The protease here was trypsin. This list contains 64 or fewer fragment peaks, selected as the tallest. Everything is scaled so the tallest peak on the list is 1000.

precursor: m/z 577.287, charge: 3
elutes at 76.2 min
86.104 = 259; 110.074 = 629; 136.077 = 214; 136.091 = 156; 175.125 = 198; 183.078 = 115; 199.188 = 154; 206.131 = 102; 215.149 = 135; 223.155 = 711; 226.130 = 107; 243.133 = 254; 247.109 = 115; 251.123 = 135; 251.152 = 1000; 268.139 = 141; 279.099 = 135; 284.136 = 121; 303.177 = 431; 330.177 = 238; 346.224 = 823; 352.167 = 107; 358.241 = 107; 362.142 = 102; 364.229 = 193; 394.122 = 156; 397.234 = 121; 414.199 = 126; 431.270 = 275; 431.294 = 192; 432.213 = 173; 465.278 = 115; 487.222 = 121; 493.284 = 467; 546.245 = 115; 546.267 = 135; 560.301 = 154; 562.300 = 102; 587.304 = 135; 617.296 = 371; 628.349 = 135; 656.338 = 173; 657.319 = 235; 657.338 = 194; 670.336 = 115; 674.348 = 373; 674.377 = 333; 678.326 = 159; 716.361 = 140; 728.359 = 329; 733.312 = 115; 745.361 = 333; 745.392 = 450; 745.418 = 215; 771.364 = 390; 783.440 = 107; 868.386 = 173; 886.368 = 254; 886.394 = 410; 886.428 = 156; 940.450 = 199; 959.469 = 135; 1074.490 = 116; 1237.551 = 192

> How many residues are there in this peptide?
It has 14 residues.

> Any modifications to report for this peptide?
No modifications to list.

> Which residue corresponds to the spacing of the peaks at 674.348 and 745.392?
Delta = 71.044; match: alanine (A) (residue mass 71.037).

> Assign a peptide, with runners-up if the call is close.
HLLEYDDVANEQRK - 0.99

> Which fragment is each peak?
m/z 110.074: immonium H
m/z 136.077: immonium Y
m/z 223.155: a2
m/z 243.133: internal LE
m/z 251.152: b2
m/z 279.099: internal YD
m/z 346.224: b3-H2O
m/z 364.229: b3
m/z 394.122: internal YDD
m/z 414.199: internal VANE
m/z 431.270: y3
m/z 465.278: a4
m/z 493.284: b4
m/z 656.338: b5
m/z 657.338: y5-NH3
m/z 674.348: y5
m/z 728.359: y6-NH3
m/z 745.392: y6
m/z 771.364: b6
m/z 868.386: b7-H2O
m/z 886.394: b7

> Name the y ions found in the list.
y3, y5 and y6.